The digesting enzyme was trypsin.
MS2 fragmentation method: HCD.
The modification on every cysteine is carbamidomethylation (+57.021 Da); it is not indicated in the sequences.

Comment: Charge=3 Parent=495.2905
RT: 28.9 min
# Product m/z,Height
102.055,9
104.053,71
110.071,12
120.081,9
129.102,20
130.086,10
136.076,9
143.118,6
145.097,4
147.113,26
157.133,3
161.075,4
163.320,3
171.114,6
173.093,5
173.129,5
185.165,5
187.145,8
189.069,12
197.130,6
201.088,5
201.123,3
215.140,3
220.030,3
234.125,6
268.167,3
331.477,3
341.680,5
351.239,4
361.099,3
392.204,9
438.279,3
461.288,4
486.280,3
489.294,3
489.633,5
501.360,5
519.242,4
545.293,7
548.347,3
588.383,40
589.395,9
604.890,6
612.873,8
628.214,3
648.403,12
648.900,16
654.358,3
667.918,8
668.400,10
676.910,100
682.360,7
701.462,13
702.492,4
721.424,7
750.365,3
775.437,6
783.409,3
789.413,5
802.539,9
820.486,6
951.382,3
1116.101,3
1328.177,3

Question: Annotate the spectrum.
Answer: y1 +K at 147.113, y4 +VRV at 501.360, y5 +S at 588.383, y6 +I at 701.462, y6²⁺ at 351.239, y9²⁺ +RHT at 548.347, y10²⁺ +I at 604.890, y11²⁺ +S at 648.403, y12²⁺ +G at 676.910, b2 +MG at 189.069, b5 +SIR at 545.293, b6 +H at 682.360, b6²⁺ at 341.680, b7 +T at 783.409, b7²⁺ at 392.204, y1-H2O at 129.102, y1-NH3 at 130.086, y8-H2O²⁺ at 461.288, y12-H2O²⁺ at 667.918, y12-NH3²⁺ at 668.400, a2 at 161.075, a6 at 654.358, p-H2O³⁺ at 489.294, internal-SI-CO at 173.129, internal-TI-CO at 187.145, internal-TI-H2O at 197.130, internal-SI at 201.123, internal-TI at 215.140, M immonium at 104.053, H immonium at 110.071, p-H2O³⁺ isotope at 489.633, y11²⁺ isotope at 648.900

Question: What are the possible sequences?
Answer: MGSIRHTISVRVK
Estimated probability: 99%